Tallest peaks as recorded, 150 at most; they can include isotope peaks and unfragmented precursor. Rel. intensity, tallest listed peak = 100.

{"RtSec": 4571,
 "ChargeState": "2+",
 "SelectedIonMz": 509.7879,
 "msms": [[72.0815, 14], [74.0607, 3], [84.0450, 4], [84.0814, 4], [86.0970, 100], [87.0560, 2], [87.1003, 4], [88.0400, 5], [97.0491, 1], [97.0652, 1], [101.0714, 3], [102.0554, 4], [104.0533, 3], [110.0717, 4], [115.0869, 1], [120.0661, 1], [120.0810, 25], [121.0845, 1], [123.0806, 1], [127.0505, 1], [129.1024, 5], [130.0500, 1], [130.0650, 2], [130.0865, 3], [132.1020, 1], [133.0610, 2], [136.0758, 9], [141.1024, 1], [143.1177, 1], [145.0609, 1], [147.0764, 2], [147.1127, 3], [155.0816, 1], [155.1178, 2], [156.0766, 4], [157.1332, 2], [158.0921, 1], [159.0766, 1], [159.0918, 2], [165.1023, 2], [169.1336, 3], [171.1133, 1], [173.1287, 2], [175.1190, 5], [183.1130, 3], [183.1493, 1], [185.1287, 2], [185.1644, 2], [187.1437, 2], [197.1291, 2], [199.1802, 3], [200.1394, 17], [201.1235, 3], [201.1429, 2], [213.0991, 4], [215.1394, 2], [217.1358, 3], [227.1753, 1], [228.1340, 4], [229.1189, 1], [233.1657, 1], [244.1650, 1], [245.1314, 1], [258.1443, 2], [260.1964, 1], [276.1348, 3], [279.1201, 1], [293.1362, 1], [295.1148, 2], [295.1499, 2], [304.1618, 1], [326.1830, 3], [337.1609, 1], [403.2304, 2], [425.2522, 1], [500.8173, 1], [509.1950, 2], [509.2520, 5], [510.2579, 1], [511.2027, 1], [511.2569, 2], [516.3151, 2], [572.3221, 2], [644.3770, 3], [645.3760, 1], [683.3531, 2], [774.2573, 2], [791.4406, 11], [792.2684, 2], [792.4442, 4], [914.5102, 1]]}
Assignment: NIFQLVER [0.99]
PTMs: none
Theoretical neutral mass: 1017.5607 Da
Precursor error: +0.5 ppm
Matched intensity: 61%
Bonds covered: 6 of 7
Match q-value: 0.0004
Protein match: Uncharacterized protein (GL50803_003345, A8B671)
Organism: Giardia intestinalis
Precursor neutral mass: 1017.561 Da
Matched peaks:
imm V: 72.0815
imm E-H2O: 84.0450
imm L/I: 86.0970
a1: 87.0560
imm L/I isotope: 87.1003
imm Q: 101.0714
imm E: 102.0554
imm F: 120.0810
imm F isotope: 121.0845
y1-NH3: 158.0921
y1: 175.1190
a2: 200.1394
internal VE-CO: 201.1235
a2 isotope: 201.1429
b2: 228.1340
internal VE: 229.1189
internal FQ: 276.1348
y2: 304.1618
y3: 403.2304
y4: 516.3151
y5: 644.3770
y5 isotope: 645.3760
y6: 791.4406
y6 isotope: 792.4442

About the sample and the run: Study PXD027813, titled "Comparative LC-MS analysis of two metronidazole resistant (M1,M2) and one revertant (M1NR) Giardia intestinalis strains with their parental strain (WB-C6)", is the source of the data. Sampled organism(s): Giardia lamblia ATCC 50803. The proteins were cleaved with trypsin. Mass spectrometer Q Exactive Plus, fragmentation HCD.